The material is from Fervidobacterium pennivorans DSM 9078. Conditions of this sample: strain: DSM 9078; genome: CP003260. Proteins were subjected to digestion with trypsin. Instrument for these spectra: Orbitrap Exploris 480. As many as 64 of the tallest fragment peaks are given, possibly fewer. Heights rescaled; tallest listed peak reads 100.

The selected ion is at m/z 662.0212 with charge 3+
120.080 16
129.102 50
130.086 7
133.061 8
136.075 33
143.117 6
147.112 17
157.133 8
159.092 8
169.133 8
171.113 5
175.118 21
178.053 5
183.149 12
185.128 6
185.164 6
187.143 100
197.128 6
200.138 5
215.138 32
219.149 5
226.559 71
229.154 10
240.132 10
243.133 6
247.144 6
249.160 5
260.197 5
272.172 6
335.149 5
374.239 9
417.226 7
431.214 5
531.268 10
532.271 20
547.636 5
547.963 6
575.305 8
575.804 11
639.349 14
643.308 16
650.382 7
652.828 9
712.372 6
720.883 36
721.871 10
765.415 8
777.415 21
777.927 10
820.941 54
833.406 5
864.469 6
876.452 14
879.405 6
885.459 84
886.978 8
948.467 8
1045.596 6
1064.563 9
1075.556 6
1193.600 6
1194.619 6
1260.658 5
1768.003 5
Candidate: TLESIYKEEGNIIYRR [90%]
Modifications: none
Chemical formula: C88H142N24O28
Mass error: -0.4 ppm
Matched intensity: 49%
Protein match: Cyclic nucleotide-binding protein (Ferpe_1629, H9UDU5)
Taxon: Fervidobacterium pennivorans
Precursor neutral mass: 1983.042 Da
Order taken from the database: T1-L2, E8-R15
Fragment ions: 136.075 [Y immonium] | 175.118 [y1] | 187.143 [a2] | 197.128 [b2-H2O] | 215.138 [b2] | 243.133 [internal LE] | 431.214 [b4] | 575.305 [y9 2+] | 575.804 [y9 2+ iso1] | 639.349 [y10 2+] | 712.372 [y11-NH3 2+] | 720.883 [y11 2+] | 777.415 [y12 2+] | 820.941 [y13 2+] | 876.452 [y14-H2O 2+] | 885.459 [y14 2+] | 1260.658 [y10-NH3]